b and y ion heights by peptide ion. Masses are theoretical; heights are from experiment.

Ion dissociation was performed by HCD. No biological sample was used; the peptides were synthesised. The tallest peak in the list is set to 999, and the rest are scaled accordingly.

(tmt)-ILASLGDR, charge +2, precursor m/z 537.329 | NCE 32
```
- 175.1190  999 y1+
- 290.1459  10 y2+
- 343.2543  390 b1+
- 347.1674  30 y3+
- 456.3383  220 b2+
- 460.2514  30 y4+
- 527.3754  210 b3+
- 547.2834  80 y5+
- 614.4075  310 b4+
- 618.3206  190 y6+
- 727.4915  160 b5+
- 731.4046  519 y7+
- 784.5130  130 b6+
- 899.5400  829 b7+
```

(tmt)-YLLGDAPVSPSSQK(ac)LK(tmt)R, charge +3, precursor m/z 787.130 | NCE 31
```
- 175.1190  160 y1+
- 393.2336  370 b1+
- 472.3161  10 y5++
- 506.3176  380 b2+
- 515.8322  20 y6++
- 532.3768  20 y2+
- 559.3481  10 y7++
- 607.8746  270 y8++
- 619.4017  240 b3+
- 645.4609  30 y3+
- 651.3906  250 y9++
- 676.4232  70 b4+
- 700.9248  20 y10++
- 749.4512  420 y11++
- 784.9697  999 y12++
- 791.4501  769 b5+
- 815.5665  20 y4+
- 842.4832  70 y13++
- 862.4872  450 b6+
- 870.9939  280 y14++
- 927.5359  140 y15++
- 959.5400  20 b7+
- 984.0780  150 y16++
- 1058.6084  80 b8+
- 1093.1353  50 b16++
- 1117.6891  20 y7+
- 1145.6404  70 b9+
- 1214.7418  170 y8+
- 1301.7739  100 y9+
- 1400.8423  30 y10+
- 1497.8950  60 y11+
- 1568.9321  20 y12+
```

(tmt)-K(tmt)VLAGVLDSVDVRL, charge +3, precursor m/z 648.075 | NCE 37
```
- 288.2030  30 y2+
- 294.2177  110 b1++
- 343.7519  170 b2++
- 387.2714  999 y3+
- 400.2939  280 b3++
- 435.8125  170 b4++
- 464.3232  380 b5++
- 502.2984  20 y4+
- 513.8574  320 b6++
- 570.3995  140 b7++
- 587.4281  40 b1+
- 601.3668  10 y5+
- 627.9129  380 b8++
- 671.4290  150 b9++
- 686.4965  30 b2+
- 688.3988  150 y6+
- 720.9631  10 b10++
- 778.4766  350 b11++
- 799.5806  20 b3+
- 803.4258  80 y7+
- 828.0108  10 b12++
- 870.6177  20 b4+
- 916.5098  50 y8+
- 927.6392  40 b5+
- 1026.7075  30 b6+
- 1072.5997  40 y10+
- 1143.6368  50 y11+
- 1256.7208  20 y12+
- 1355.7893  10 y13+
```

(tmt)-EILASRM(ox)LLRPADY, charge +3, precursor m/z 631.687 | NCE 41
```
- 182.0812  340 y1+
- 297.1081  200 y2+
- 359.2128  649 b1+
- 368.1452  30 y3+
- 450.2792  370 b6++
- 465.1980  260 y4+
- 472.2969  999 b2+
- 523.7969  40 b7++
- 580.3390  50 b8++
- 585.3809  759 b3+
- 621.2991  120 y5+
- 636.8810  20 b9++
- 656.4180  400 b4+
- 734.3832  170 y6+
- 743.4501  140 b5+
- 763.4579  70 b11++
- 847.4672  140 y7+
- 1046.5865  20 b7+
```